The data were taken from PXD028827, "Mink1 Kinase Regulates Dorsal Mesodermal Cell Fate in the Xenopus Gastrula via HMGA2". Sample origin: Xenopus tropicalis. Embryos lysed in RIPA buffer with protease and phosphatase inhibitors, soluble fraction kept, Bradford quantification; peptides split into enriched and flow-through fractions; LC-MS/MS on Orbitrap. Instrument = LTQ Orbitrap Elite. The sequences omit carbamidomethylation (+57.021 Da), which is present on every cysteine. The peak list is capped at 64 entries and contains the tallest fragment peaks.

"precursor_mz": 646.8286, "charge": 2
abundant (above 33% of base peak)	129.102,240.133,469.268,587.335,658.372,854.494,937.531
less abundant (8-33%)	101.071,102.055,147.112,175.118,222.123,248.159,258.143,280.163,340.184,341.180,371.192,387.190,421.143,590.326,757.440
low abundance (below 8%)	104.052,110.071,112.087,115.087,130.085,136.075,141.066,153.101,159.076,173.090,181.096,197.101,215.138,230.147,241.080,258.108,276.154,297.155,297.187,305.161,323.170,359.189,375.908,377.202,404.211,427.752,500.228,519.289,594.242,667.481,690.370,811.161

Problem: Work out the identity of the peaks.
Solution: 147.112: y1 +K, 248.159: y2 +T, 377.202: y3 +E, 587.335: y5 +PL, 658.372: y6 +A, 757.440: y7 +V, 854.494: y8 +P, 427.752: y8^2+, 258.143: b2 +EK, 129.102: y1-H2O, 130.085: y1-NH3, 359.189: y3-H2O, 937.531: y9-H3PO4, 469.268: y9-H3PO4^2+, 240.133: b2-H2O, 341.180: b3-H3PO4, 421.143: b3-H2O, 102.055: a1, 230.147: a2, 340.184: internal-PLE

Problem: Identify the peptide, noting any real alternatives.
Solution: EKT[Phospho]PVAPLETK
Estimated probability: 99%
Lower-ranked matches: none in contention

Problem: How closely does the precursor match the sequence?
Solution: The computed m/z is 646.8285; the error is therefore +0.1 ppm.

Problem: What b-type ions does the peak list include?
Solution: b2.

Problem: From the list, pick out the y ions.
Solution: y1, y2, y3, y5, y6, y7 and y8.